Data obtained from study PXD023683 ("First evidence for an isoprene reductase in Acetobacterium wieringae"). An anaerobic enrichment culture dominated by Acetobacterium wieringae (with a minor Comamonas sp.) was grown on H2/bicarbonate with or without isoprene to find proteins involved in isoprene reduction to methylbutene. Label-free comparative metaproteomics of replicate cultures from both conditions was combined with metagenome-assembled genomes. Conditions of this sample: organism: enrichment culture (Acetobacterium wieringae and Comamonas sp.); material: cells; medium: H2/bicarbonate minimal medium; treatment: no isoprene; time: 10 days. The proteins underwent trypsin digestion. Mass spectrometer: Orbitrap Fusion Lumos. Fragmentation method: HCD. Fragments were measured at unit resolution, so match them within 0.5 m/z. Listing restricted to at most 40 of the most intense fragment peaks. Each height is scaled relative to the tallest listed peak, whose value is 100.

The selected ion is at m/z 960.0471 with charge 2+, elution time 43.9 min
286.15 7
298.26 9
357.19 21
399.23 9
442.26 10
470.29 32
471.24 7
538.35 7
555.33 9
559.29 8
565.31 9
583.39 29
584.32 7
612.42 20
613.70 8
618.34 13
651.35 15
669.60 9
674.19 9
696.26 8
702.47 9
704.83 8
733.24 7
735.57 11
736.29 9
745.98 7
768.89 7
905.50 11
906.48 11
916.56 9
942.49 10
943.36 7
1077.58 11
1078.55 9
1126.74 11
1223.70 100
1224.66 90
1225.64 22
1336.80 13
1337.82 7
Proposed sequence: IIGDALLPPLNALEGIGDK
Assignment confidence: good, 90%
Modified residues: none
Chemical formula: C87H147N21O27
Theoretical neutral mass: 1918.0775 Da
Precursor error: +1.1 ppm
Explained intensity: 58%
Bond coverage: 7 of 18
Observed mass: 1918.080 Da
Order taken from the database: I1-D4, P9-L10, N11-L13, E14-K19
Annotated peaks:
y6: 618.34
y9: 916.56
y11: 1126.74
y12: 1223.70
y12 2+: 612.42
y13: 1336.80
b4: 399.23
b5: 470.29
b6: 583.39
b6-H2O: 565.31
a5: 442.26
b6 isotope: 584.32
y12 isotope: 1224.66
y13 isotope: 1337.82